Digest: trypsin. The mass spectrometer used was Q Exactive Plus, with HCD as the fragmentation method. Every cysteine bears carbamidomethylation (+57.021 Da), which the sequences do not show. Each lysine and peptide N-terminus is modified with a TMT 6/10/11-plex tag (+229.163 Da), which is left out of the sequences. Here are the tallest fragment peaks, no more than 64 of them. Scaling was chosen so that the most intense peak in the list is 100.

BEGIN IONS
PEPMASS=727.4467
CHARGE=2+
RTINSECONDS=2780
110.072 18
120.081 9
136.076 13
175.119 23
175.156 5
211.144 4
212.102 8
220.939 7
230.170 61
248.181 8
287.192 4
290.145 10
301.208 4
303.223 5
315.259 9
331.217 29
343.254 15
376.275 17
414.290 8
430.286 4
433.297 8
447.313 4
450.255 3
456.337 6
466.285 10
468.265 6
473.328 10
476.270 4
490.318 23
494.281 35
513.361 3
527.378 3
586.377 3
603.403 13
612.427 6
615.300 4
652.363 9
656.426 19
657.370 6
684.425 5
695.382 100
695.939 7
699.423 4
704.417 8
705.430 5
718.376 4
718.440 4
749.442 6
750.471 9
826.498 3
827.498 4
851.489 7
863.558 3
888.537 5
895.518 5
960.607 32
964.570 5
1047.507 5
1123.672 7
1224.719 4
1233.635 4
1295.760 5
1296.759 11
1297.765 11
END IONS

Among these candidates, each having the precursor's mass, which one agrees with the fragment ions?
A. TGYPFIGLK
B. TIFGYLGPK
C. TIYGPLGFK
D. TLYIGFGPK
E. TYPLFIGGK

Select E (TYPLFIGGK). Compare the matched b and y ions: 3 for A, 4 for B, 3 for C, 4 for D and 13 for E.

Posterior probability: 0.99
Identified fragments: 120.081 is F immonium, 136.076 is Y immonium, 230.170 is whole tag, 303.223 is a1+, 331.217 is b1+, 376.275 is y1+, 433.297 is y2+, 466.285 is a2+, 476.270 is b2-H2O+, 490.318 is y3+, 494.281 is b2+, 586.377 is y4-NH3+, 603.403 is y4+, 704.417 is b4+, 718.440 is parent-H2O++, 750.471 is y5+, 851.489 is b5+, 863.558 is y6+, 960.607 is y7+, 964.570 is b6+, 1123.672 is y8+